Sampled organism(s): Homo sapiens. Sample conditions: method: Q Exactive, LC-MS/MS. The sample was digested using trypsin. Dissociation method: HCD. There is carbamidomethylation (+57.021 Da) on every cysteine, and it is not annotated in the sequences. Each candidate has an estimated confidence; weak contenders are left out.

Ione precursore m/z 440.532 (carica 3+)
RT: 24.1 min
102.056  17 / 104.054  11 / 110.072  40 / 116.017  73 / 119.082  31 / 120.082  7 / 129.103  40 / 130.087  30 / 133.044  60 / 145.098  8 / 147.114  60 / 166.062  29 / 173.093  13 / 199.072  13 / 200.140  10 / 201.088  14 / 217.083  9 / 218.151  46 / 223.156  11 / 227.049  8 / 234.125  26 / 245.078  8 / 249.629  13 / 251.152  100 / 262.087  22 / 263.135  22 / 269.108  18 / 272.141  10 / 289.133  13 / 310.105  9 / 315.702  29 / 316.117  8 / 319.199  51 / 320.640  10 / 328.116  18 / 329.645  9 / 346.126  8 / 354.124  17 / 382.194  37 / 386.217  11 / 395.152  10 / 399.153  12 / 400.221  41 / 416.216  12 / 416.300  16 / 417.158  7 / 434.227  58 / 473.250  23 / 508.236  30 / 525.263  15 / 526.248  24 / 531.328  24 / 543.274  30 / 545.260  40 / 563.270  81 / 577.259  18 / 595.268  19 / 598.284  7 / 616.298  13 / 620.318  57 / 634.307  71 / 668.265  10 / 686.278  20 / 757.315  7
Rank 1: IHMGSCAEN[Deamidated]TAK
Confidence in the match: confident, 99%
Calculated mass: 1318.5646 Da | Cleavages seen: 9 of 11 | Protein match: Acetyl-CoA acetyltransferase, mitochondrial (ACAT1, P24752) | Position in protein: 191-202 | Taxon: Homo sapiens | Neutral mass: 1318.574 Da
Fragment assignments:
| m/z | ion |
|---|---|
| 147.114 | y1 |
| 218.151 | y2 |
| 319.199 | y3 |
| 434.227 | y4 |
| 563.270 | y5 |
| 634.307 | y6 |
| 251.152 | b2 |
| 382.194 | b3 |
| 526.248 | b5 |
| 686.278 | b6 |
| 757.315 | b7 |
| 129.103 | y1-H2O |
| 130.087 | y1-NH3 |
| 200.140 | y2-H2O |
| 416.216 | y4-H2O |
| 545.260 | y5-H2O |
| 616.298 | y6-H2O |
| 508.236 | b5-H2O |
| 668.265 | b6-H2O |
| 223.156 | a2 |
| 145.098 | int. TA-CO |
| 173.093 | int. TA |
| 199.072 | int. N[Deamidated]T-H2O |
| 201.088 | int. AE |
| 217.083 | int. N[Deamidated]T |
| 245.078 | int. EN[Deamidated] |
| 269.108 | int. HM |
| 316.117 | int. AEN[Deamidated] |
| 328.116 | int. EN[Deamidated]T-H2O |
| 346.126 | int. EN[Deamidated]T |
| 102.056 | imm(E) |
| 104.054 | imm(M) |
| 110.072 | imm(H) |
| 133.044 | imm(C(cam)) |